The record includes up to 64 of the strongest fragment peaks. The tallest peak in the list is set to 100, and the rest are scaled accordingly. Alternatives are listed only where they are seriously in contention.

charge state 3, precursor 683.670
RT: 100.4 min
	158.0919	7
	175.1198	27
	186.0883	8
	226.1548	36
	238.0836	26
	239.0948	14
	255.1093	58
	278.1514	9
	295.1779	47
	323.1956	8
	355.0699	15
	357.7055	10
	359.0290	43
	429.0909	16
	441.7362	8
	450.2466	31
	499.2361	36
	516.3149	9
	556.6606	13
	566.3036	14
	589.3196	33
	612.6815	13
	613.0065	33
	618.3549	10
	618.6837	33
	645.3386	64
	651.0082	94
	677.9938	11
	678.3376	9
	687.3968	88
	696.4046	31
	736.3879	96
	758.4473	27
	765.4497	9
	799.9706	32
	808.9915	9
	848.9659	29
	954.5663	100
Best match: NAS[Phospho]PKPPRS[Phospho]PVLEVLER - 90%
Monoisotopic mass: 2047.9857 Da; Backbone bonds with an ion: 7 of 16; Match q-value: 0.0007; Species: Caenorhabditis elegans; Measured neutral mass: 2047.988 Da
What each peak is:
- 954.5663: y8
- 736.3879: y12++
- 651.0082: precursor-H3PO4+++
- 687.3968: y12-H3PO4++
- 255.1093: b3-H3PO4
- 499.2361: b9-H3PO4++
- 226.1548: internal PK
- 799.9706: y14-H3PO4++
- 848.9659: y14++
- 175.1198: y1
- 758.4473: y6
- 677.9938: precursor-NH3+++
- 516.3149: y4
- 186.0883: b2
- 158.0919: a2

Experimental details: The specimen is from Caenorhabditis elegans. Sample details: material: whole animals, neuronal proteins labelled by TurboID; genotype: pan-neuronal pkc-1(A160E) gain of function; pan-neuronal TurboID; time: young adult; extract: streptavidin-enriched proteins, phosphopeptides. The protease here was trypsin. Peptides were fragmented with HCD and the spectra were recorded on Q Exactive HF.